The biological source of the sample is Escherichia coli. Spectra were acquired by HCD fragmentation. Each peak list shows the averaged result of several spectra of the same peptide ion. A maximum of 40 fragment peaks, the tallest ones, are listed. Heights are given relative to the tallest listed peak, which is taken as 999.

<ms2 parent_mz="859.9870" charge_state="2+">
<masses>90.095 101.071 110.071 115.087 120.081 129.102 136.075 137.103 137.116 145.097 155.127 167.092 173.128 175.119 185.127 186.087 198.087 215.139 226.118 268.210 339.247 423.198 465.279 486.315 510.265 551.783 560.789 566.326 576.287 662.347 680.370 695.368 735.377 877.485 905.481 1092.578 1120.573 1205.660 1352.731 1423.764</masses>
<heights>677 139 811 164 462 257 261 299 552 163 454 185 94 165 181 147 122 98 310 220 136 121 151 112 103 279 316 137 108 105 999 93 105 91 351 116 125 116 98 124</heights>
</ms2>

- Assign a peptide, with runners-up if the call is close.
  R[+10.0083]QAVTNPQNTLFAIK[+8.0142], confident

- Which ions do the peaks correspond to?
  680.370: b6, 137.116: y1-H2O, 120.081: Imm-F, 155.127: y1, 905.481: b8, 560.789: b10²⁺, 226.118: int PQ, 551.783: b10-H2O²⁺, 268.210: y2, 185.127: int AI, 465.279: b4, 101.071: Imm-Q, 566.326: b5, 339.247: y3, 1120.573: b10, 1092.578: a10, 486.315: y4, 510.265: b9²⁺, 215.139: int TL, 877.485: a8

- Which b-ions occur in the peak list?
  b4, b5, b6, b8, b9 and b10.

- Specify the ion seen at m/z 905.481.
  The peak at m/z 905.481 is b8: the first 8 residues (RQAVTNPQ), charge 1+.